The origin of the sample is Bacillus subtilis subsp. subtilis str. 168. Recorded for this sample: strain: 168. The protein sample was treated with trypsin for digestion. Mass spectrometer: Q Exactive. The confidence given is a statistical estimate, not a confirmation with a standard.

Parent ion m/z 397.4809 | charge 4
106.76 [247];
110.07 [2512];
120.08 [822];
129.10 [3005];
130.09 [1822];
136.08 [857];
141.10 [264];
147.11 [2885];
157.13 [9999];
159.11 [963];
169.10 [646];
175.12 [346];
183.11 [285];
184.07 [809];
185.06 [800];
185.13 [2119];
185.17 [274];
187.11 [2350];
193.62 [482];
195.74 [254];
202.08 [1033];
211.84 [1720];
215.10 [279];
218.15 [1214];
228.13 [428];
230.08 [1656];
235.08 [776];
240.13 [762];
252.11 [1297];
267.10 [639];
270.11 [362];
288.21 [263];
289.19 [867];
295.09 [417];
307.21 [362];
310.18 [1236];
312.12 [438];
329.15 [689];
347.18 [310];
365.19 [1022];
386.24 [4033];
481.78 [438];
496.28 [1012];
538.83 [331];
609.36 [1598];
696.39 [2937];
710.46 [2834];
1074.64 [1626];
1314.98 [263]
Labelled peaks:
147.11 → y1
218.15 → y2
289.19 → y3
386.24 → y4
193.62 → y4^2
710.46 → y7
1074.64 → y10
185.13 → b2
129.10 → y1-H2O
130.09 → y1-NH3
157.13 → a2
141.10 → PA-CO internal
169.10 → PA internal
202.08 → ND-CO internal
228.13 → LN internal
230.08 → ND internal
240.13 → PAA internal
252.11 → NH internal
329.15 → NDV internal
365.19 → LNH internal
110.07 → imm(H)
ID: ALNDVLNHPKVPAAK (99%)
Modified residues: none; Intensity explained: 66%; Bonds covered: 7 of 14; Taxon: Bacillus subtilis; Residues the ladder does not order: A1-L2, N3-V5, L6-H8, P9-V11